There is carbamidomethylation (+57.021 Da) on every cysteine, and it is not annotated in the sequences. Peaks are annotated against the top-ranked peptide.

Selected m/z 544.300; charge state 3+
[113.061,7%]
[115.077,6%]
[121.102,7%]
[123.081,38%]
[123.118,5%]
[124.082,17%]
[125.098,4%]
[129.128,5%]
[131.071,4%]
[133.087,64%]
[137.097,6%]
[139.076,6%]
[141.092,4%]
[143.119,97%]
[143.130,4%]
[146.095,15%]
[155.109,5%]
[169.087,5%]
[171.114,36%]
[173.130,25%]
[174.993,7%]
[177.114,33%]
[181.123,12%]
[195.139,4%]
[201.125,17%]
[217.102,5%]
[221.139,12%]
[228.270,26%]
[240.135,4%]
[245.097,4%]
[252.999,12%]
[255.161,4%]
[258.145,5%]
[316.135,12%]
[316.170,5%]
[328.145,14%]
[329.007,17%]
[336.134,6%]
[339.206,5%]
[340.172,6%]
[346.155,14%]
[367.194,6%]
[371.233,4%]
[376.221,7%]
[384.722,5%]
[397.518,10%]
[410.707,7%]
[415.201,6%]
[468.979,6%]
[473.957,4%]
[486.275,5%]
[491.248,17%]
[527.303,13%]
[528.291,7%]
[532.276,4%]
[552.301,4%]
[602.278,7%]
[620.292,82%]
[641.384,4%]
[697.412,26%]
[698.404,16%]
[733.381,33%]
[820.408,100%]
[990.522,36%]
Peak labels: 376.221 [y_3], 491.248 [y_4], 620.292 [y_5], 733.381 [y_6], 367.194 [y_6^2], 820.408 [y_7], 410.707 [y_7^2], 990.522 [y_9], 552.301 [y_10^2], 316.135 [b_2], 415.201 [b_3], 528.291 [b_4], 698.404 [b_6], 258.145 [y_2-NH3], 602.278 [y_5-H2O], 371.233 [internal LGIS], 486.275 [internal CVLL]
Potential peptides: {"(+42.01)-ICVLLGISLEDTQK": "almost certain, 99%"}
Molecular formula: C71H123N17O24S
Organism: Homo sapiens
Measured neutral mass: 1629.878 Da
Order taken from the database: I1-C2, T12-K14

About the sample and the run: This sample is of Homo sapiens origin. Dissociation method: HCD.